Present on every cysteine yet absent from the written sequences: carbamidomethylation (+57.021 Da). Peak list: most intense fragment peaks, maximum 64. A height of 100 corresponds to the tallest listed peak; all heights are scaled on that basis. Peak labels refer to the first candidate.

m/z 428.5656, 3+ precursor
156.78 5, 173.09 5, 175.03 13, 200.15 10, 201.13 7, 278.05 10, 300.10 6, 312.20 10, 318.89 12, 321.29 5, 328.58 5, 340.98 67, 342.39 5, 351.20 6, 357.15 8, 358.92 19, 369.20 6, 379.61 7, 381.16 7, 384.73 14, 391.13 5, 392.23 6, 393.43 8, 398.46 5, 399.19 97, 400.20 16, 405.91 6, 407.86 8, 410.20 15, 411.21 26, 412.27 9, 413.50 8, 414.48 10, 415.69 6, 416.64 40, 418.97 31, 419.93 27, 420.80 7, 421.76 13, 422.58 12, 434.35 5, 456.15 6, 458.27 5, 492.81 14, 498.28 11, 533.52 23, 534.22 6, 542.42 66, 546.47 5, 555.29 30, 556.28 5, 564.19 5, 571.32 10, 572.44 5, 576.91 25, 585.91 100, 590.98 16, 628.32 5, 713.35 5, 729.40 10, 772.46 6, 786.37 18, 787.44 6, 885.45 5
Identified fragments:
a2 173.09
y1 175.03
y3++ 200.15
b3 300.10
y2 312.20
y7++ 357.15
y3-H2O 381.16
b8-H2O++ 384.73
y3 399.19
y3 M+1 400.20
y9++ 492.81
y4 498.28
y10++ 542.42
y5 555.29
y5 M+1 556.28
b5 571.32
y11-H2O++ 576.91
y11++ 585.91
b6 628.32
y7 713.35
b7 729.40
b8 786.37
b8 M+1 787.44
b9 885.45
Putative peptide: LSVRDGTGVSHR (0.99)
Mods: none
Chemical formula: C52H90N20O18
Matched intensity: 51%
Bond coverage: 10 of 11
Protein match: Probable M18 family aminopeptidase 2 (apeB, P9WHT1)
Residues whose order the peaks leave open: R4-D5

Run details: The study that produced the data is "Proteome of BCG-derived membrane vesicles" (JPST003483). Organism: Mycobacterium tuberculosis variant bovis BCG. Proteolysis: trypsin. The mass spectrometer was LTQ Orbitrap Velos Pro. Expect fragment mass errors of up to 0.5 m/z.